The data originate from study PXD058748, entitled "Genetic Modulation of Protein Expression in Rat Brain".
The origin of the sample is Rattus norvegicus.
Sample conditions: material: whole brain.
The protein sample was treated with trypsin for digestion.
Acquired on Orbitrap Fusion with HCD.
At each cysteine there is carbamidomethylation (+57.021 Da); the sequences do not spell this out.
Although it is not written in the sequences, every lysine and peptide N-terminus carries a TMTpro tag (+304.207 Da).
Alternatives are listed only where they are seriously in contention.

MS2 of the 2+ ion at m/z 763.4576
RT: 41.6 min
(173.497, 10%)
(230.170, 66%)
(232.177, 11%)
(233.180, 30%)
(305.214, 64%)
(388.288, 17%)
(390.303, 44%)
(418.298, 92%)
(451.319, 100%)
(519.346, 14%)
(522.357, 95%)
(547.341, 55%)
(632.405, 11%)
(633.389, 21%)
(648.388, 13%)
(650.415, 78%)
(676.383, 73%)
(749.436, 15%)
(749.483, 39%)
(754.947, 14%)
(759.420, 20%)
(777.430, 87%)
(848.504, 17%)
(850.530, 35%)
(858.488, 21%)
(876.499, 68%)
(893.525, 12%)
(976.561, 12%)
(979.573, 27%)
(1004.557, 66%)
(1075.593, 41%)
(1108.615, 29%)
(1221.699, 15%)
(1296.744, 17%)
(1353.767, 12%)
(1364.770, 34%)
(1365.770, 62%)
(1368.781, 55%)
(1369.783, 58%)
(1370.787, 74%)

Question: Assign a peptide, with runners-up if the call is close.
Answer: LEETVQAK - confident

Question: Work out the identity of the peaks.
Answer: [(451.319, "y1 +K"), (522.357, "y2 +A"), (650.415, "y3 +Q"), (749.483, "y4 +V"), (850.530, "y5 +T"), (979.573, "y6 +E"), (1108.615, "y7 +E"), (418.298, "b1 +L"), (547.341, "b2 +E"), (676.383, "b3 +E"), (777.430, "b4 +T"), (876.499, "b5 +V"), (1004.557, "b6 +Q"), (1075.593, "b7 +A"), (632.405, "y3-18"), (633.389, "y3-17"), (759.420, "b4-18"), (858.488, "b5-18"), (390.303, "a1"), (519.346, "a2"), (648.388, "a3"), (749.436, "a4"), (848.504, "a5"), (976.561, "a6"), (754.947, "precursor-17^2+"), (305.214, "cleaved tag")]

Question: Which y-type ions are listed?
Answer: y1, y2, y3, y4, y5, y6 and y7.

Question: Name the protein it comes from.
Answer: Coronin-1A (Coro1a, Q91ZN1), residues 454 to 461.